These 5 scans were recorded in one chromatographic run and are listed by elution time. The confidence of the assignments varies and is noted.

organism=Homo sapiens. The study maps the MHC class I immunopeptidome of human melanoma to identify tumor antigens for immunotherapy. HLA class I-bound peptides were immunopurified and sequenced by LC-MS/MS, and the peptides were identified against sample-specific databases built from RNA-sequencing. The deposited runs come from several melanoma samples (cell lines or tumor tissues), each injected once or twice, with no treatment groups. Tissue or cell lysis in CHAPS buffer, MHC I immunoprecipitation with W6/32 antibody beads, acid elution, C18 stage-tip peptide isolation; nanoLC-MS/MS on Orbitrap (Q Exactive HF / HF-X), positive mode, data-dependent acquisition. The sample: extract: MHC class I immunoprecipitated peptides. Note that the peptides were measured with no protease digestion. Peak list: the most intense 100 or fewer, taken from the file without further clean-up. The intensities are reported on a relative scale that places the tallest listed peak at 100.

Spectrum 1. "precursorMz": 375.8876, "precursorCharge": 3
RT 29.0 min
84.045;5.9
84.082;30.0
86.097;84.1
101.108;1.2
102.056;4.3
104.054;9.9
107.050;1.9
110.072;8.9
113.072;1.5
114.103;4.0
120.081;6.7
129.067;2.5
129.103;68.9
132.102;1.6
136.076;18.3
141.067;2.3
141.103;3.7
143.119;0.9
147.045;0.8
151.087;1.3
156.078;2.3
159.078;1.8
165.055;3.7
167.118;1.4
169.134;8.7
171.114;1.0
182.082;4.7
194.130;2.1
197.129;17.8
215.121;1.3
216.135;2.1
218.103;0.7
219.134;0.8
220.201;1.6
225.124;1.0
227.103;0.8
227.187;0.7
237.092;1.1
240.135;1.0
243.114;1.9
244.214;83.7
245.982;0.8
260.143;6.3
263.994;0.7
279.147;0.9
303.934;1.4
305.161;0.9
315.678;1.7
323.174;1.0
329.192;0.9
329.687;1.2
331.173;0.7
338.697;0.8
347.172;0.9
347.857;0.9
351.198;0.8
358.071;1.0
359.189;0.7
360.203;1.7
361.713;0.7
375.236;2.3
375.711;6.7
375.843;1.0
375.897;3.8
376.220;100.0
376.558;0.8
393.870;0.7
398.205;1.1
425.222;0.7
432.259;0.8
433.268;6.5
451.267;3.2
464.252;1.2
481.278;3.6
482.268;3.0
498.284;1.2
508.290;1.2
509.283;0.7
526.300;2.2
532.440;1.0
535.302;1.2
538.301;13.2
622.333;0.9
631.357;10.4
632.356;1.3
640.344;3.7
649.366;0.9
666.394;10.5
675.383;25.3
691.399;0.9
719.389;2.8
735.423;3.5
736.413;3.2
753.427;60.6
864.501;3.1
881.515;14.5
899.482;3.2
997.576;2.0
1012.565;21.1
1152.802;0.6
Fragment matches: 84.082 imm. K-NH3, 86.097 imm. L/I, 101.108 imm. K, 104.054 imm. M, 132.102 y1, 136.076 imm. Y, 219.134 y2, 432.259 y7-H2O²⁺, 535.302 internal SKYR, 538.301 y4, 649.366 y5-NH3, 666.394 y5, 735.423 y6-H2O, 753.427 y6, 864.501 y7-NH3, 881.515 y7, 1012.565 y8
Peptide call: IMKSKYRSL
ID confidence: 98%

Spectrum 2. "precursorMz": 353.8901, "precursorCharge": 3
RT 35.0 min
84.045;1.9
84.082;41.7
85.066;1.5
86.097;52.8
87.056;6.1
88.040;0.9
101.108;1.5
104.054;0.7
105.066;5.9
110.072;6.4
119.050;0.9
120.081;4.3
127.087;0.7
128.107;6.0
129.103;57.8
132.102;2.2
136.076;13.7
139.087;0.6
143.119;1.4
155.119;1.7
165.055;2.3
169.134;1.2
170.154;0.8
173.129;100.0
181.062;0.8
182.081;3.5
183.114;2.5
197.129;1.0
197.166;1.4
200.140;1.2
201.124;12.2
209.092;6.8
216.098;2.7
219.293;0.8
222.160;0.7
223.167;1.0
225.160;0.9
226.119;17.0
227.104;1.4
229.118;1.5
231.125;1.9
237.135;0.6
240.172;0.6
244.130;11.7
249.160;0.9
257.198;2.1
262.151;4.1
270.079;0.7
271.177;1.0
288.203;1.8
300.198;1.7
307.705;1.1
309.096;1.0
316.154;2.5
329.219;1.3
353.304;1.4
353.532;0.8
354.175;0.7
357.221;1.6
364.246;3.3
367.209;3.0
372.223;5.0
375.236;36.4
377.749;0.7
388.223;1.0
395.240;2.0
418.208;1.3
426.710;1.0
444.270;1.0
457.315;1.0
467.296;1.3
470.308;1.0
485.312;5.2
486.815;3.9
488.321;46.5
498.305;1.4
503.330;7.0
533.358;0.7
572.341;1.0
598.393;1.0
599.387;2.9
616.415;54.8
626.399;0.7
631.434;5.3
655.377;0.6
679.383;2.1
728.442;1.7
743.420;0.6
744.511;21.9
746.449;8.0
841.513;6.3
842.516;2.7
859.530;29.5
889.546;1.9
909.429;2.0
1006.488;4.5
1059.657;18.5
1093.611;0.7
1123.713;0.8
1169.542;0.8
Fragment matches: 84.082 imm. K-NH3, 86.097 imm. L/I, 88.040 imm. D, 101.108 imm. K, 132.102 y1, 173.129 a2, 183.114 b2-H2O, 201.124 b2, 229.118 internal ID, 244.130 internal DK, 257.198 internal KK, 271.177 y2-NH3, 288.203 y2, 300.198 y5-NH3²⁺, 316.154 b3, 329.219 internal KIS, 357.221 y3-H2O, 364.246 y6-NH3²⁺, 372.223 internal DKK, 375.236 y3, 457.315 internal KKIS, 470.308 y4-H2O, 485.312 internal IDKK, 486.815 y8²⁺, 488.321 y4, 572.341 b5, 599.387 y5-NH3, 616.415 y5, 744.511 y6, 1059.657 parent
Peptide call: SIDKKISRL
ID confidence: 99%

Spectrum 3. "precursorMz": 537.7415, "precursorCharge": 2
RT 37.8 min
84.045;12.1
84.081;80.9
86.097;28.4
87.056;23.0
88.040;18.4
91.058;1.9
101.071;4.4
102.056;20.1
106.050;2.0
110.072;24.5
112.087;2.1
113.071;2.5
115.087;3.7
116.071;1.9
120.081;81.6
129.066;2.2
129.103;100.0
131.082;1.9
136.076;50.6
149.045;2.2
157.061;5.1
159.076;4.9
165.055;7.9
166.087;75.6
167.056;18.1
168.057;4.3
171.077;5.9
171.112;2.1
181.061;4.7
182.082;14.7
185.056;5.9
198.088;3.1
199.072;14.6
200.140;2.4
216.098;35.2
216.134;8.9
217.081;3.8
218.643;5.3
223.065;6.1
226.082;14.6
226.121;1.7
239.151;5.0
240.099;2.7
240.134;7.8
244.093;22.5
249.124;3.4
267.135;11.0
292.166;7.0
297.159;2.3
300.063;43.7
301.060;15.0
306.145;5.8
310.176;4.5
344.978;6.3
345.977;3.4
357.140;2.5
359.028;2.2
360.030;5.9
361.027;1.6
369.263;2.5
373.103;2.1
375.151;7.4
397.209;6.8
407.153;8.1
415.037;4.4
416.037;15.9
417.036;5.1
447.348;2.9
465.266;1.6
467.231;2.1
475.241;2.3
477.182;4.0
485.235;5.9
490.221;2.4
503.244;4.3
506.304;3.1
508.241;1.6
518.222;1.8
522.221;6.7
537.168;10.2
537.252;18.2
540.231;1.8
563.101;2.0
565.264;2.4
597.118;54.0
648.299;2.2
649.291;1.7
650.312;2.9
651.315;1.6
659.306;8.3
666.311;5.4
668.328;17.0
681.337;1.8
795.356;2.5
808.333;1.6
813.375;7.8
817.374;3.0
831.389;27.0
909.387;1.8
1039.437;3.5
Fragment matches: 84.045 imm. E-H2O, 84.081 imm. K-NH3, 87.056 a1, 102.056 imm. E, 120.081 imm. F, 136.076 imm. Y, 166.087 y1, 216.098 a2, 226.082 b2-H2O, 244.093 b2, 249.124 y2-H2O, 267.135 y2, 306.145 y3-H2O, 375.151 internal SEGT, 407.153 b3, 508.241 internal EYKS, 518.222 b4-NH3, 522.221 y5-H2O, 540.231 y5, 650.312 y6-H2O, 651.315 y6-H2O 13C, 668.328 y6, 813.375 y7-H2O, 831.389 y7, 909.387 b8
Peptide call: NEYKSEGTF
ID confidence: 95%

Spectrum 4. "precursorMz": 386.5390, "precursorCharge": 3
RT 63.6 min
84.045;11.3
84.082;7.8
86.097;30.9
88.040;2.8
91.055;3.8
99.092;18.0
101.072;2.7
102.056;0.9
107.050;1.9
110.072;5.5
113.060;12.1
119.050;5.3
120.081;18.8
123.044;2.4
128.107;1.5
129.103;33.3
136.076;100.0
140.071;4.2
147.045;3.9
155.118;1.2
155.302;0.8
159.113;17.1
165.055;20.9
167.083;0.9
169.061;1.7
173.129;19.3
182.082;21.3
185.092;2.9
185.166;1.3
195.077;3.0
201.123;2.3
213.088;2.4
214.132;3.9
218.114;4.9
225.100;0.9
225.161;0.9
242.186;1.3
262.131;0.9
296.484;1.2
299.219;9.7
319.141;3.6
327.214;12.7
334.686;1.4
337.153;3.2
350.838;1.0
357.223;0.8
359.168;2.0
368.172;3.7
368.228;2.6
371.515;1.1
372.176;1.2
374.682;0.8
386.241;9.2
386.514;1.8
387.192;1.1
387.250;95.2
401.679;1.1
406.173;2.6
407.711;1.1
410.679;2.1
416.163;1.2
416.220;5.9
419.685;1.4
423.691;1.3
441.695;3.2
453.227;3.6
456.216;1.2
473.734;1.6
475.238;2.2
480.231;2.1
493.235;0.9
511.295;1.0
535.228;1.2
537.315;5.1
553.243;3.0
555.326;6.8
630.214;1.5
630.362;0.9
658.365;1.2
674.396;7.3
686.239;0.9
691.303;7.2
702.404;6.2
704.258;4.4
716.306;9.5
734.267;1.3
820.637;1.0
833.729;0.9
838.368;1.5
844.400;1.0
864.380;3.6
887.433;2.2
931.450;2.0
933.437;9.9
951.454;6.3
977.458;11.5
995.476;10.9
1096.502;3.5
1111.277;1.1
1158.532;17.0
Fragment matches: 84.082 imm. K-NH3, 86.097 imm. L/I, 110.072 imm. H, 120.081 imm. F, 136.076 imm. Y, 173.129 a2, 182.082 y1, 201.123 b2, 319.141 y2, 406.173 y3, 535.228 y4-H2O, 553.243 y4, 716.306 y5, 844.400 y6
Peptide call: TVLKYFSHY
ID confidence: 99%

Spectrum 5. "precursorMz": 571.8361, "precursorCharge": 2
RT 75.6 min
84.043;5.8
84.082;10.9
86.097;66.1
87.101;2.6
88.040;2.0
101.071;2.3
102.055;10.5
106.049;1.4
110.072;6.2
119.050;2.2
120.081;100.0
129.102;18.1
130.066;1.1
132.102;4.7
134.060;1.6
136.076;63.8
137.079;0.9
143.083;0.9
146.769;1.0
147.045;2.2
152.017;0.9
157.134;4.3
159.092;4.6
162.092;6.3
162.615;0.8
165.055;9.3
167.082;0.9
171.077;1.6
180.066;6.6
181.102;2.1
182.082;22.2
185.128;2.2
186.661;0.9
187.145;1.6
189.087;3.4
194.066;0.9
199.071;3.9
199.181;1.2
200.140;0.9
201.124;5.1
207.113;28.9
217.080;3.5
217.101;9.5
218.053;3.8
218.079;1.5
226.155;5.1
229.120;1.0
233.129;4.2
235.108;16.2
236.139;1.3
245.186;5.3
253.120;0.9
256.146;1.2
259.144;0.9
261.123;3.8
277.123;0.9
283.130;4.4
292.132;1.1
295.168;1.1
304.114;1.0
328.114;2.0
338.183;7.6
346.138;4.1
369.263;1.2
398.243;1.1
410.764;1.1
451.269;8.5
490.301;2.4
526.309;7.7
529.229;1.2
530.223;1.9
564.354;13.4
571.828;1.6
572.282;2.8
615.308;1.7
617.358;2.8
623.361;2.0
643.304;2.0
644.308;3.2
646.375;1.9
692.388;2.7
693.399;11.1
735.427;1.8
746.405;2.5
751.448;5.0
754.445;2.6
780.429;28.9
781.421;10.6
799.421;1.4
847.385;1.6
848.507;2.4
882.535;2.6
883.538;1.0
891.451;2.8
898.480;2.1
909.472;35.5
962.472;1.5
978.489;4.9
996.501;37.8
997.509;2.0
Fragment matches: 86.097 imm. L/I, 87.101 imm. L/I 13C, 110.072 imm. H, 136.076 imm. Y, 137.079 imm. Y 13C, 182.082 y1, 201.124 b2, 295.168 y2, 338.183 b3, 398.243 internal IVAN, 451.269 b4, 564.354 b5, 692.388 y6, 848.507 b8
Peptide call: SLHIIVANLY
ID confidence: 55%